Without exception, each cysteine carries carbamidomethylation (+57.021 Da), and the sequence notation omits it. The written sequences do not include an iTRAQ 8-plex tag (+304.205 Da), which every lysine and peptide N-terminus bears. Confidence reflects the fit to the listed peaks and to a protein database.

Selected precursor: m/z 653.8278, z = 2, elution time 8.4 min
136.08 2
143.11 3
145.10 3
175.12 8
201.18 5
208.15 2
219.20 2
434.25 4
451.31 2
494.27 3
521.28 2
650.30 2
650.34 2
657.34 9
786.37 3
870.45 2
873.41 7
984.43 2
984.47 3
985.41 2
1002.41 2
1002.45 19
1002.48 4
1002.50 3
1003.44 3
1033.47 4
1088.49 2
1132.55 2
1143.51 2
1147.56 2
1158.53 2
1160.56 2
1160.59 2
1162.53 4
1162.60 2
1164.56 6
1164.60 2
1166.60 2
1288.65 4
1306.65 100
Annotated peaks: {"y1 +R": 175.12, "y4 +GYV": 494.27, "y5 +Y": 657.34, "y6 +E": 786.37, "y7 +S": 873.41, "b2 +ES": 521.28, "b3 +E": 650.34, "b6 +YGY": 1033.47, "b7 +V": 1132.55}
Top candidate: ESEYGYVR, probability 99%
Modifications: only the fixed ones
Mass error: -7.4 ppm
Share of listed intensity explained: 17%
Bonds covered: 6 of 7
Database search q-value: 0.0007
Protein: V-type proton ATPase catalytic subunit A (Ahy_A04g021649, A0A445DLJ6)
Residues: 102-109
Precursor neutral mass: 1305.641 Da
Order not fixed by the main ion series: G5-Y6

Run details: Organism of origin: Arachis hypogaea. The enzyme used for digestion was trypsin. Instrument of acquisition: TripleTOF 5600.